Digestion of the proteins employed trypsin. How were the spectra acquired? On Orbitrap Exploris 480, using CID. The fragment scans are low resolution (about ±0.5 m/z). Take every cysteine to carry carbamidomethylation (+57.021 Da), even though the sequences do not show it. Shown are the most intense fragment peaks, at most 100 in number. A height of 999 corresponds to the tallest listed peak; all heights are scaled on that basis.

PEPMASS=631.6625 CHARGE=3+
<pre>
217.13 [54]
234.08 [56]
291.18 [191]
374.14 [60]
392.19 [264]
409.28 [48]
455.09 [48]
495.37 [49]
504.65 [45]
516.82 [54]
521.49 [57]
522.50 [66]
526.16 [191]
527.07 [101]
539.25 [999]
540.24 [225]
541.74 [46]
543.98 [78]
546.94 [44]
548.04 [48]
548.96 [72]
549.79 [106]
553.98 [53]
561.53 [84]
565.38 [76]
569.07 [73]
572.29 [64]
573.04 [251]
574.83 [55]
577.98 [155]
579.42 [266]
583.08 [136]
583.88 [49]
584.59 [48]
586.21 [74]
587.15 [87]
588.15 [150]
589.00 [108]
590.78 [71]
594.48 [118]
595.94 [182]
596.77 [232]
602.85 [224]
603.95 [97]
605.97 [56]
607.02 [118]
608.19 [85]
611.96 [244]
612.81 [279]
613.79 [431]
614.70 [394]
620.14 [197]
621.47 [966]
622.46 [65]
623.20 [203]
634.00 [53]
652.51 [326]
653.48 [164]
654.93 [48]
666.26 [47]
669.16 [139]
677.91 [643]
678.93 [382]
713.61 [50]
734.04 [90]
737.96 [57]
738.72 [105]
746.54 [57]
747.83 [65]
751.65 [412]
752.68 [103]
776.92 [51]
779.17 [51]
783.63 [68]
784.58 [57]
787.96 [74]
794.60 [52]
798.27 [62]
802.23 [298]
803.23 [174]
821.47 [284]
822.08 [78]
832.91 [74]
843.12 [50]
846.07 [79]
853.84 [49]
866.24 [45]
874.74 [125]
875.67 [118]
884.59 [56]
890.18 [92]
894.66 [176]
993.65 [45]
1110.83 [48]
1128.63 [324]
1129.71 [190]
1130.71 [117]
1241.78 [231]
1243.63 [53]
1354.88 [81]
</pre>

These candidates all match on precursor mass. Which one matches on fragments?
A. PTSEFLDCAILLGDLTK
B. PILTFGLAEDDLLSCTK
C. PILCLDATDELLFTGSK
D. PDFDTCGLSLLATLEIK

Answer: C (PILCLDATDELLFTGSK).

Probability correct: 0.99
Labelled peaks:
234.08: y2
291.18: y3
392.19: y4
539.25: y5
652.51: y6
894.66: y8
783.63: b7
884.59: b8
1128.63: b10
1241.78: b11
621.47: b11^2+
1354.88: b12
677.91: b12^2+
751.65: b13^2+
802.23: b14^2+
217.13: y2-NH3
579.42: b5-H2O
669.16: b12-H2O^2+
821.47: b15-H2O^2+
540.24: y5 M+1
653.48: y6 M+1
1129.71: b10 M+1